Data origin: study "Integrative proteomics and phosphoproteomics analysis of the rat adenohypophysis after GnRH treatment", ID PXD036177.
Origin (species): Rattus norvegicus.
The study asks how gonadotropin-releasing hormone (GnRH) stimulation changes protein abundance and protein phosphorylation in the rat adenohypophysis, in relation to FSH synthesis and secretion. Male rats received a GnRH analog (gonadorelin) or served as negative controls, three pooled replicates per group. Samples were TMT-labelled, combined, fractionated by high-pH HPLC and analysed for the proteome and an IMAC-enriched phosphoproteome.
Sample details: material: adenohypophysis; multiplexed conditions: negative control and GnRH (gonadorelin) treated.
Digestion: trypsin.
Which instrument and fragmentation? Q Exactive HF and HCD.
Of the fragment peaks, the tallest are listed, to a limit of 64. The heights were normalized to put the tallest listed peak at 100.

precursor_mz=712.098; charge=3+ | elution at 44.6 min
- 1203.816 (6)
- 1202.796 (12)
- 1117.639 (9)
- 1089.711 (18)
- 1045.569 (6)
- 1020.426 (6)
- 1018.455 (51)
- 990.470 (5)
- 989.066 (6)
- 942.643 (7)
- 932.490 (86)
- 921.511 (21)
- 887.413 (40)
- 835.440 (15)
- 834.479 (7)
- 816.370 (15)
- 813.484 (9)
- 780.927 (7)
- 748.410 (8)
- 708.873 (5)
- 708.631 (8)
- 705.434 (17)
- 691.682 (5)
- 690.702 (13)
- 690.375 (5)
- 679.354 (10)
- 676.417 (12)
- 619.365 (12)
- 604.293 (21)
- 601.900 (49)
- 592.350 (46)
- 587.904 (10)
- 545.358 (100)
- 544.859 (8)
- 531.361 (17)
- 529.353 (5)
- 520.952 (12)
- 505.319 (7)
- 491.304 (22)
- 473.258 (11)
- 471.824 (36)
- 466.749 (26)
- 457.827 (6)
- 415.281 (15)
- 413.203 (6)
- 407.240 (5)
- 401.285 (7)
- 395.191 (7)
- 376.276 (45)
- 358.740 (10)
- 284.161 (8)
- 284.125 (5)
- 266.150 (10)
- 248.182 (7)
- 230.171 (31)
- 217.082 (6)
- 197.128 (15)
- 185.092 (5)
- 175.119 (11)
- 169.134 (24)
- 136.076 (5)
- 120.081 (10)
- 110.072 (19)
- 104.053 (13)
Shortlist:
1) [+229.1629]-K[+229.1629]EILFIPSENEK[+229.1629] | 99%
Mods: a TMT 6/10/11-plex tag on the N-terminus, a TMT 6/10/11-plex tag on K1 and a TMT 6/10/11-plex tag on K12
Share of listed intensity explained: 47%
Backbone bonds with an ion: 10 of 11
Order taken from the database: K1-E2
Labelled peaks: {"immonium F": 120.081, "int(PS)": 185.092, "int(SE)": 217.082, "whole tag": 230.171, "b2(2+)": 358.740, "y1": 376.276, "b3(2+)": 415.281, "y6(2+)": 466.749, "b4(2+)": 471.824, "y2": 505.319, "b5(2+)": 545.358, "b6(2+)": 601.900, "y3": 619.365, "y4": 748.410, "y5": 835.440, "y6": 932.490, "b4": 942.643, "y7": 1045.569, "b5": 1089.711, "b6": 1202.796}